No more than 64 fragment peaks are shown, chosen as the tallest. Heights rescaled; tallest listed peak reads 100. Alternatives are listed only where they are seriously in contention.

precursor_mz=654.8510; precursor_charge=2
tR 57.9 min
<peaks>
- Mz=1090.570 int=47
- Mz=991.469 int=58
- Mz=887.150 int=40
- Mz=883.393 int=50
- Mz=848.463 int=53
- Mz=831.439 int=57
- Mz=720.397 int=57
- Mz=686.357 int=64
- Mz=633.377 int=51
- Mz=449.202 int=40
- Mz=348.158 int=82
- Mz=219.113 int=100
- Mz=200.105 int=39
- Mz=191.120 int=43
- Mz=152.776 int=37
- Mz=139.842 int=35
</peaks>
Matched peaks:
191.120 a2
219.113 b2
348.158 b3
633.377 y5
720.397 y6
831.439 y7-NH3
848.463 y7
1090.570 y9
Assignment: FAELQSPNKFK
Conf.: 99%
Modifications: none
Formula: C61H93N15O17
Bond coverage: 5 of 10
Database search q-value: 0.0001
Protein match: Cytosolic non-specific dipeptidase (Cndp2, Q9D1A2)
Position in protein: 365-375
Precursor neutral mass: 1307.687 Da
Residues the ladder does not order: F1-A2, P7-K11

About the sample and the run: The biological source of the sample is Mus musculus. The peptides come from proteins digested with trypsin. The fragmentation method was HCD, and the measurements were made on Orbitrap Exploris 480.